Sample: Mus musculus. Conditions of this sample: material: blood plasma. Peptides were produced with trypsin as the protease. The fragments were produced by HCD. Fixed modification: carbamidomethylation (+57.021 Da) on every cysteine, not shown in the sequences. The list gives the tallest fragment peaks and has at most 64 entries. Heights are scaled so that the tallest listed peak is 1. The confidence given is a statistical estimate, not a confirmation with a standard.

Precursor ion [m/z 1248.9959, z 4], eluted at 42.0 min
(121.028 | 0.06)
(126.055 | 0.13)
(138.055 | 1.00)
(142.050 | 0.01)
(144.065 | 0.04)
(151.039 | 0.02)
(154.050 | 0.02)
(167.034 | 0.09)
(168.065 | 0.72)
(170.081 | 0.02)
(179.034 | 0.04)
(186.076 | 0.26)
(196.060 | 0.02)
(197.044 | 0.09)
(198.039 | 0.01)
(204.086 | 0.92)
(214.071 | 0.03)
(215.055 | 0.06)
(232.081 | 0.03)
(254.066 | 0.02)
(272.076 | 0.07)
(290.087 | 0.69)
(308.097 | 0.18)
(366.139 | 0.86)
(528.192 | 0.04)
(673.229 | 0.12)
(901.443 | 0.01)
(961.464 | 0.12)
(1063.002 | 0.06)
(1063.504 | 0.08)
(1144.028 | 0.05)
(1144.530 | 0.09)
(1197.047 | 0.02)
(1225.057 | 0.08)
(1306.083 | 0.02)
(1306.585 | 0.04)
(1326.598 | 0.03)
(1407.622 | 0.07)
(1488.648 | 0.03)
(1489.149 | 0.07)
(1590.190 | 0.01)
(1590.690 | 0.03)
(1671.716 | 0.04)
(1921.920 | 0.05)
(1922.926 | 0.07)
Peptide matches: no reliable match
Observed mass: 4991.954 Da